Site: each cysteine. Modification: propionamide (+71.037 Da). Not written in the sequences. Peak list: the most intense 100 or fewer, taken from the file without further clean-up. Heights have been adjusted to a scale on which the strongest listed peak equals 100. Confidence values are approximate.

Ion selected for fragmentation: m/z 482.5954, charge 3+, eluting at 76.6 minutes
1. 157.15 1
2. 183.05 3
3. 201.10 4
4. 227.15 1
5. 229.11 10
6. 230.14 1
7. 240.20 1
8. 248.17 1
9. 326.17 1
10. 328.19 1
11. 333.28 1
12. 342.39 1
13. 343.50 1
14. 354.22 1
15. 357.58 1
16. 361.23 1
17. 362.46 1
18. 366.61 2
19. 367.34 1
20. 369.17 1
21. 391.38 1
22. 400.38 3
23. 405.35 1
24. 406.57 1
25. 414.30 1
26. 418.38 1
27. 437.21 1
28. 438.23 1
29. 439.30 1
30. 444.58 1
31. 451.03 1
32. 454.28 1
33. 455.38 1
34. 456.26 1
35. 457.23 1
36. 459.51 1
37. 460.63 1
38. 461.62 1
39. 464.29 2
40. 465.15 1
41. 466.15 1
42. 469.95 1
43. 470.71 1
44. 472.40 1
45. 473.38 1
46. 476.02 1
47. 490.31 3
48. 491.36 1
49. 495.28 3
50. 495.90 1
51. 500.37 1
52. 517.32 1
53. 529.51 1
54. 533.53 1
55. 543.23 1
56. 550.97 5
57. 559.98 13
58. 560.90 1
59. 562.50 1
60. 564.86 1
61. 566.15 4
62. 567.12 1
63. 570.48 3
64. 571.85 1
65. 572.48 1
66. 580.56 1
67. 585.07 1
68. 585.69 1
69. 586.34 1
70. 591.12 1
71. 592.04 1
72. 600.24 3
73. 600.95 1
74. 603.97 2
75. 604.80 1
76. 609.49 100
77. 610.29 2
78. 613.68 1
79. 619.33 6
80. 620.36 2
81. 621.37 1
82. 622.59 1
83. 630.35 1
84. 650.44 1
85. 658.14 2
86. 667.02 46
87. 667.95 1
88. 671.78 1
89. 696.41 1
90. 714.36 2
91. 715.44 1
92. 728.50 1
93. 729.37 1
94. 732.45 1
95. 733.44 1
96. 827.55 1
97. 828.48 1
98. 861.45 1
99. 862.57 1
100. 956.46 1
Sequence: LDVEKEIEELTK, very high, 99%
PTMs: none
Molecular formula: C63H108N14O24
Calculated mass: 1444.7661 Da
Error: -1.2 ppm
From protein: Methionine--tRNA ligase (metG, Q181D9)
Residues: 511-522
Protein's organism: Clostridioides difficile
Residues whose order the peaks leave open: K5-E6, E9-K12
Peaks accounted for:
490.31	y(4)
619.33	y(5)
495.28	y(8)^2
559.98	y(9)^2
609.49	y(10)^2
667.02	y(11)^2
229.11	b(2)
714.36	b(6)
550.97	y(9)-H2O^2
201.10	a(2)
491.36	y(4)+i
620.36	y(5)+i
715.44	b(6)+i

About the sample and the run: Species: Clostridioides difficile 630. Cytosolic protein from sonicated cells, 14N sample mixed 1:1 with 15N heavy standard, SDS-PAGE with 10 gel slices, in-gel trypsin digestion, iRT peptides; nanoLC C18 80 min gradient, LTQ Orbitrap Velos Pro, top-20 DDA. The sample: strain: 630Δerm; material: cells; extract: cytosolic protein fraction; medium: brain heart infusion (BHI) complex medium; time: late exponential phase; internal standard: 15N-labelled cells grown on 15N-CDCM. Digestion was done with trypsin. Recorded with CID fragmentation (instrument: LTQ Orbitrap Velos). Fragment tolerance: 0.5 m/z.